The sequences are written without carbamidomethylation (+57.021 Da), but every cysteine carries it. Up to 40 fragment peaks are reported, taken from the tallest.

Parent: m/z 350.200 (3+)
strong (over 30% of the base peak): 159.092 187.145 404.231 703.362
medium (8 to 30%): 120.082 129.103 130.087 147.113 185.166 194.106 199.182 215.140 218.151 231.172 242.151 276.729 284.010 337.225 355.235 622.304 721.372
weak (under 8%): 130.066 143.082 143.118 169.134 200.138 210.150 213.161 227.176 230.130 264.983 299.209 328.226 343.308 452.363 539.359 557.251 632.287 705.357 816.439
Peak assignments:
147.113	y1 +K
218.151	y2 +A
404.231	y3 +W
622.304	y5 +SM
721.372	y6 +V
215.140	b2 +TI
328.226	b3 +I
129.103	y1-H2O
130.087	y1-NH3
200.138	y2-H2O
194.106	y3-NH3²⁺
703.362	y6-H2O
187.145	a2
185.166	int. IV-CO
199.182	int. II-CO
213.161	int. IV
227.176	int. II
159.092	W immonium
Sequence: TIIVSMWAK
Match confidence: high, 99%
Formula: C49H81N11O12S | Cleavages seen: 6 of 8 | Organism: Homo sapiens | Precursor neutral mass: 1047.578 Da | Order not fixed by the main ion series: T1-I2, S5-M6

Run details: Sample: Homo sapiens. Digestion was done with trypsin. Fragment ions were generated by HCD.